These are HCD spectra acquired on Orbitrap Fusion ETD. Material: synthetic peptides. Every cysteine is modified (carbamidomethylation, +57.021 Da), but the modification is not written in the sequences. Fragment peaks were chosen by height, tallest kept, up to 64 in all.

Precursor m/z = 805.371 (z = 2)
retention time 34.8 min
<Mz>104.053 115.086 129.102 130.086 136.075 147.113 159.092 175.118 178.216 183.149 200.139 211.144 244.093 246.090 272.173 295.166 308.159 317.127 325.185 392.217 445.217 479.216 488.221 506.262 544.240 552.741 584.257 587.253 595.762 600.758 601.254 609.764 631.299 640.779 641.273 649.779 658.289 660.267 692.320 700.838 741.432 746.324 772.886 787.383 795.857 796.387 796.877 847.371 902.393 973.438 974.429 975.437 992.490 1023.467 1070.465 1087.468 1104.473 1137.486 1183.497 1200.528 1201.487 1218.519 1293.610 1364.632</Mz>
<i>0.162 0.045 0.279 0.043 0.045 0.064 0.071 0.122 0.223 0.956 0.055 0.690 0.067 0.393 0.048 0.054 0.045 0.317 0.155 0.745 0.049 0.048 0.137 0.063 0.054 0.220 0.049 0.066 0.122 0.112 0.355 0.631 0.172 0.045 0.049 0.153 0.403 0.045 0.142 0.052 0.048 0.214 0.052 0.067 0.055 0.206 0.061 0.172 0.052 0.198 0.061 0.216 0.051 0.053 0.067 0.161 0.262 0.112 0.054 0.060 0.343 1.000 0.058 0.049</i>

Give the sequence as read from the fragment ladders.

The 2+ precursor at m/z 805.371 corresponds to a neutral mass of 1608.727 Da.

From a start of water plus a proton (19.018), the y ions read from the C-terminal end:
y2 295.166: +276.148 = a gap that fits L/I + Y (order open)
y3 392.217: +97.051 = P
y4 506.262: +114.045 = N
y? 1293.610: +787.348 = an open gap
y? 1364.632: +71.022 = A
Remainder from the last y ion to MH+: 245.10 = a gap that fits M + N (order open)

b series, N-terminal residue first, counted from a proton (1.007):
b2 246.090: +245.083 = a gap that fits M + N (order open)
b3 317.127: +71.037 = A
b4 445.217: +128.090 = K
b5 631.299: +186.082 = W
b6 746.324: +115.025 = D
b7 847.371: +101.047 = T
b8 975.437: +128.066 = Q
b9 1104.473: +129.036 = E
b10 1218.519: +114.046 = N
Delta mass, final b ion to full peptide (MH+ minus water): 373.21 = an open gap

Result: <gap 245.083>AKWDTQENP<gap 276.148>, incomplete where a mass is shown.

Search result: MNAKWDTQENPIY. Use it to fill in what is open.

MN weighs 245.083, for the gap of 245.083.
IY weighs 276.147, for the gap of 276.148.
Its calculated mass is 1608.724 Da, and the precursor gives 1608.727.

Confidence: confident, 99%
Identified fragments:
1218.519 → b10
183.149 → PI-CO internal
392.217 → y3
211.144 → PI internal
609.764 → b10^2
658.289 → b11^2
246.090 → b2
601.254 → b10-NH3^2
1201.487 → b10-NH3
317.127 → b3
1104.473 → b9
552.741 → b9^2
975.437 → b8
746.324 → b6
847.371 → b7
631.299 → b5
104.053 → M immonium
325.185 → NPI internal
649.779 → b11-NH3^2
488.221 → b8^2
600.758 → b10-H2O^2
159.092 → W immonium
244.093 → EN internal
506.262 → y4
1293.610 → y10
200.139 → AK internal
295.166 → y2
445.217 → b4
1364.632 → y11
479.216 → b8-H2O^2
136.075 → Y immonium